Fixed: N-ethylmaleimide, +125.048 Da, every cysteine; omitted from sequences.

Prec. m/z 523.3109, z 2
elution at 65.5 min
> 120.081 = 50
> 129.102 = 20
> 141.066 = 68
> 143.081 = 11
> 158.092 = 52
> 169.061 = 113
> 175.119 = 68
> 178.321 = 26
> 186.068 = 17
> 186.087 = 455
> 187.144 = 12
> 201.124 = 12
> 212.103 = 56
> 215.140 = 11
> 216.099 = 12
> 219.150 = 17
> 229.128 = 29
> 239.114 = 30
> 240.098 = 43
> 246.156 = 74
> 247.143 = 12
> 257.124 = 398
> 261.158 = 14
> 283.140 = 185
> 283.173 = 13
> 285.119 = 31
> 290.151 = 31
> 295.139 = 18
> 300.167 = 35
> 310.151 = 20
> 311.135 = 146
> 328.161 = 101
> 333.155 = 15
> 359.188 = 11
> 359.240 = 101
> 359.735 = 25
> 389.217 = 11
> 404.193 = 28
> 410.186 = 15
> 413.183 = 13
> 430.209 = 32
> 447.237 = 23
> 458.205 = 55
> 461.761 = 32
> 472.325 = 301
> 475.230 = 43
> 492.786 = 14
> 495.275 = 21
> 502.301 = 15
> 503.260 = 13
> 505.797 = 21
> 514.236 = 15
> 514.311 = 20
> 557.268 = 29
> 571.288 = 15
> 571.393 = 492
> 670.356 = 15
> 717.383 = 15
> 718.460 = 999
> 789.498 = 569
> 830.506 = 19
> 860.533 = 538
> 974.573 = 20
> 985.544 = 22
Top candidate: ANAAFVLLAR (prob. 50%) or ANAAFVILAR (prob. 50%)
Observed mass: 1044.607 Da
Ions assigned under the best match: 120.081 is immonium F | 143.081 is int. AA | 158.092 is a2 | 169.061 is b2-17 | 175.119 is y1 | 186.087 is b2 | 219.150 is int. FV-28 | 229.128 is a3 | 239.114 is b3-18 | 240.098 is b3-17 | 246.156 is y2 | 247.143 is int. FV | 257.124 is b3 | 290.151 is int. AAF | 300.167 is a4 | 310.151 is b4-18 | 311.135 is b4-17 | 328.161 is b4 | 359.240 is y3 | 359.735 is y6^2 | 389.217 is int. AAFV | 404.193 is int. NAAF | 447.237 is a5 | 458.205 is b5-17 | 472.325 is y4 | 475.230 is b5 | 557.268 is b6-17 | 571.393 is y5 | 670.356 is b7-17 | 718.460 is y6 | 789.498 is y7 | 860.533 is y8 | 974.573 is y9

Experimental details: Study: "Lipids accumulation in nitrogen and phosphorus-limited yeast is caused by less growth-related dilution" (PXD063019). The study's record names Yarrowia lipolytica and Rhodotorula toruloides. Conditions of this sample: strain: IFO0880; material: cells; method: label-free data-dependent acquisition, Orbitrap Fusion Lumos. The peptides come from proteins digested with trypsin. Fragmentation was carried out by HCD.